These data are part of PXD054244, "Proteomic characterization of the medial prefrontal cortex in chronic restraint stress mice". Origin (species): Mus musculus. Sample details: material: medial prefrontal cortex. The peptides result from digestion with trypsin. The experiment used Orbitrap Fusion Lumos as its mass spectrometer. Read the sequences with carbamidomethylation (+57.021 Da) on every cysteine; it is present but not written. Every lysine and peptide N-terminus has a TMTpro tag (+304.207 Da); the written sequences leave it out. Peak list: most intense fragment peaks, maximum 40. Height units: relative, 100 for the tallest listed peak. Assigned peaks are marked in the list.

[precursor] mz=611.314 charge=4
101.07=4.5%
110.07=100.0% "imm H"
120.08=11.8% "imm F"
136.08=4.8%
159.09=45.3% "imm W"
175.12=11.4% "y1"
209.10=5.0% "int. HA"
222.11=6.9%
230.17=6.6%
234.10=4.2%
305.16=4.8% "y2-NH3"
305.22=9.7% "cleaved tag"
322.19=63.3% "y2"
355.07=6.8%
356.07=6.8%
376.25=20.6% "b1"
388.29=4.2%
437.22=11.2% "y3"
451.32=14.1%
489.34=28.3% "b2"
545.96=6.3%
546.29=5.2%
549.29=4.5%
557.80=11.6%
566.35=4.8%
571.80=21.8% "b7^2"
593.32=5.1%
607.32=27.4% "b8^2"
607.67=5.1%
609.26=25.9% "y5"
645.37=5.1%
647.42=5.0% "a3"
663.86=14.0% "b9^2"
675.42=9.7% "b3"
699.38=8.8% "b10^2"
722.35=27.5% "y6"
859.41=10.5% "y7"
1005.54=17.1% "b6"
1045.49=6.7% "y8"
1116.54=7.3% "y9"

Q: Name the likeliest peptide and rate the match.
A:
#1 ALWTNDHALAWHLGDDFR [very strong]

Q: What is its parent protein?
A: Sushi domain-containing protein 2 (Susd2, Q9DBX3), residues 262 to 279.

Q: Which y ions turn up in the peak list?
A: y1, y2, y3, y5, y6, y7, y8 and y9.